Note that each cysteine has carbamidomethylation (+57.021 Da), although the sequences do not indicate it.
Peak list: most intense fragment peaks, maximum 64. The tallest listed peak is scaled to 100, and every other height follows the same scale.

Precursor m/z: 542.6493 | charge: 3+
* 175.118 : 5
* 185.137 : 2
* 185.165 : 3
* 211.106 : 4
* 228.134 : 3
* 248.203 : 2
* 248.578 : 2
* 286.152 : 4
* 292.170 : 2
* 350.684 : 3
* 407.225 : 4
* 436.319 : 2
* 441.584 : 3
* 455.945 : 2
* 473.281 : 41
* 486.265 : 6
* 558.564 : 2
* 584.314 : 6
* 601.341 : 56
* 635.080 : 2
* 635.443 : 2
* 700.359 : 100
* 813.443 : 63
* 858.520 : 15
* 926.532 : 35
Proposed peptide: RSEIVDILVQGLQR
Match confidence: almost certain
Lower-ranked matches: none found
Molecular formula: C70H124N22O22
Calculated mass: 1624.9261 Da
Error: +0.0 ppm
Matched intensity: 88%
Cleavages seen: 7 of 13
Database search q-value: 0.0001
Precursor neutral mass: 1624.926 Da
Residues whose order the peaks leave open: R1-I4, V5-D6, G11-Q13
Explained peaks:
175.118 y1
473.281 y4
601.341 y5
486.265 b4
700.359 b6
350.684 b6^2
813.443 b7
407.225 b7^2
926.532 b8
286.152 y2-NH3
584.314 y5-NH3
228.134 int VQ

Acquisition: The sample was obtained from Caenorhabditis elegans. Conditions of this sample: material: whole worm lysate, RNA bait pulldown; time: gravid adult; medium: NGM plates with E. coli HB101. The sample was digested using trypsin. Instrument of acquisition: Q Exactive. Charge deconvolution was applied to those fragments whose charge was readable.